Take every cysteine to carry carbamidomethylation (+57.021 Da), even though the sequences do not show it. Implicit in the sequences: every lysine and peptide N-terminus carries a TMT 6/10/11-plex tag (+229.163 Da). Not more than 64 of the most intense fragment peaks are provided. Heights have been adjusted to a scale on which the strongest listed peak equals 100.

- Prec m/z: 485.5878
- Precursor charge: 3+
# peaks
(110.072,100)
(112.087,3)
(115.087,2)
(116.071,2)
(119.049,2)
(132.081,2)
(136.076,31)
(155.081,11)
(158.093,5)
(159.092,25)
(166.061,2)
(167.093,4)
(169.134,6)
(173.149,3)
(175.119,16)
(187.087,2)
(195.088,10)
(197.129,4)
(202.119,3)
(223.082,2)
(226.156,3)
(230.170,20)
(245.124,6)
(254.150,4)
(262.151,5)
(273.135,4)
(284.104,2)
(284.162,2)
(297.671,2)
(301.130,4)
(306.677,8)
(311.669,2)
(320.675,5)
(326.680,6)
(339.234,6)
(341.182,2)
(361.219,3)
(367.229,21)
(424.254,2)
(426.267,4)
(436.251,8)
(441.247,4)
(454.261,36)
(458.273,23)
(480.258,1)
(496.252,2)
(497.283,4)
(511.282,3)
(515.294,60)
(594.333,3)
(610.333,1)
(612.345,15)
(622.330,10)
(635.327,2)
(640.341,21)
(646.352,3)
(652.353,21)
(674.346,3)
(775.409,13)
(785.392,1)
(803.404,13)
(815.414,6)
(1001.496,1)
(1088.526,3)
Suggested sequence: HSWYHGPVSR, firm
Modified residues: only the fixed ones
Mass error: -0.1 ppm
Backbone bonds with an ion: 9 of 9
Precursor neutral mass: 1453.742 Da
Stretches of unproven order: none
Fragment assignments: [(175.119, "y1"), (262.151, "y2"), (361.219, "y3"), (458.273, "y4"), (515.294, "y5"), (652.353, "y6"), (326.680, "y6(2+)"), (815.414, "y7"), (1001.496, "y8"), (1088.526, "y9"), (367.229, "b1"), (454.261, "b2"), (640.341, "b3"), (320.675, "b3(2+)"), (803.404, "b4"), (158.093, "y1-NH3"), (245.124, "y2-NH3"), (441.247, "y4-NH3"), (497.283, "y5-H2O"), (635.327, "y6-NH3"), (436.251, "b2-H2O"), (622.330, "b3-H2O"), (311.669, "b3-H2O(2+)"), (785.392, "b4-H2O"), (339.234, "a1"), (426.267, "a2"), (612.345, "a3"), (775.409, "a4"), (155.081, "int(GP)"), (167.093, "int(HG-CO)"), (169.134, "int(PV-CO)"), (195.088, "int(HG)"), (197.129, "int(PV)"), (254.150, "int(GPV)"), (273.135, "int(YH-CO)"), (284.162, "int(PVS)"), (301.130, "int(YH)"), (341.182, "int(GPVS)"), (110.072, "H immonium"), (112.087, "R-NH3 immonium"), (136.076, "Y immonium"), (159.092, "W immonium"), (230.170, "tag ion")]

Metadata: The sample was taken from Homo sapiens. Sample details: material: lysate mix of HEK293, K-562, HepG2 cells and placenta; method: kinobeads pull-down, TMT labelled. Proteins were digested with trypsin.